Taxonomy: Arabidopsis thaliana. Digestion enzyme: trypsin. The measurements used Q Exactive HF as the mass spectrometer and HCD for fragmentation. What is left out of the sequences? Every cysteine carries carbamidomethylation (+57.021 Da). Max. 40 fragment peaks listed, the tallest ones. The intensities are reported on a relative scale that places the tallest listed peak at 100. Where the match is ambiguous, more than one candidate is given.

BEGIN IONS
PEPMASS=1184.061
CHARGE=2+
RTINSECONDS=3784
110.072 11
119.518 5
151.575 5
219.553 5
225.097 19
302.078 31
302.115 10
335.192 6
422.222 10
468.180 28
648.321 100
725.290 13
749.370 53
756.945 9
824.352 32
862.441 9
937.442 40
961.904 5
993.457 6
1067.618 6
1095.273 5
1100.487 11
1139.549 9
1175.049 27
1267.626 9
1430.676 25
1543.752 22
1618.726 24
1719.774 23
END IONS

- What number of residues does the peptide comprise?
  It has 20 residues.

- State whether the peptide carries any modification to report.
  The answer is no.

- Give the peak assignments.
  110.07: imm(H); 225.10: b2; 335.19: y3; 422.22: y4; 468.18: b4; 648.32: y6; 725.29: b6; 749.37: y7; 824.35: b7; 862.44: y8; 937.44: b8; 1100.49: b9; 1139.55: y10; 1175.05: prec-H2O 2+; 1267.63: y11; 1430.68: y12; 1543.75: y13; 1618.73: b13; 1719.77: b14

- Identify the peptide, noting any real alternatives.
  HSQDQEVIYQNYITPESSTK (99%)

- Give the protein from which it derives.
  Calcineurin-like metallo-phosphoesterase superfamily protein (At1g53710, A8MQN4), residues 257 to 276 (not unique: other genes encoding it, 3).

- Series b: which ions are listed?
  b2, b4, b6, b7, b8, b9, b13 and b14.

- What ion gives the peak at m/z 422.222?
  That peak, m/z 422.222, is y4: the last 4 residues (SSTK), charge 1+.

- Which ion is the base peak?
  m/z 648.321: y6, the last 6 residues (PESSTK), charge 1+.